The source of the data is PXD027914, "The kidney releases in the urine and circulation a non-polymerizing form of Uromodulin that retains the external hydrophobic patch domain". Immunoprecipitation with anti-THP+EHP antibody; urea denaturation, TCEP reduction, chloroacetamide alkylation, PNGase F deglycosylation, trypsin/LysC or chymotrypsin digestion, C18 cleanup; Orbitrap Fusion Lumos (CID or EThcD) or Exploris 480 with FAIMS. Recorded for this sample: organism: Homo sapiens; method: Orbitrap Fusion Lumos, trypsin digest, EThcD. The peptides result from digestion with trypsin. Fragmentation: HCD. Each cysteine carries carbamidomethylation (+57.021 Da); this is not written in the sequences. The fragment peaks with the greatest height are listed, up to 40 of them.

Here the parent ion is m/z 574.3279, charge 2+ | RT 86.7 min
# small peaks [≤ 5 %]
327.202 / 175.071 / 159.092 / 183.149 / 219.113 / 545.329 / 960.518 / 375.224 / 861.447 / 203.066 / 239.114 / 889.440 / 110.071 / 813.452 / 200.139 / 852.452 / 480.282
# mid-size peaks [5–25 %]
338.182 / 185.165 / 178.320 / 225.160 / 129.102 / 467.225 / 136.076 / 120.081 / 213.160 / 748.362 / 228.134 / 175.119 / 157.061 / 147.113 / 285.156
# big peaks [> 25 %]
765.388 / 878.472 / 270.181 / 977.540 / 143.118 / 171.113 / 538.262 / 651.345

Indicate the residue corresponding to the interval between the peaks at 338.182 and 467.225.
The separation is 129.043, consistent with glutamate (E) at residue mass 129.043.

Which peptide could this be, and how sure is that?
GIVINLAEYR 99%

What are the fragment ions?
mz,ion
175.119,y(1)
338.182,y(2)
467.225,y(3)
538.262,y(4)
651.345,y(5)
765.388,y(6)
878.472,y(7)
977.540,y(8)
171.113,b(2)
270.181,b(3)
748.362,y(6)-NH3
861.447,y(7)-NH3
960.518,y(8)-NH3
480.282,b(5)-NH3
143.118,a(2)
185.165,internal-IV-CO
200.139,internal-IN-CO
213.160,internal-IV
228.134,internal-IN
327.202,internal-VIN
136.076,Y immonium

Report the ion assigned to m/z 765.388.
m/z: 765.388 | Ion: y(6) | Description: the last 6 residues (NLAEYR), charge 1+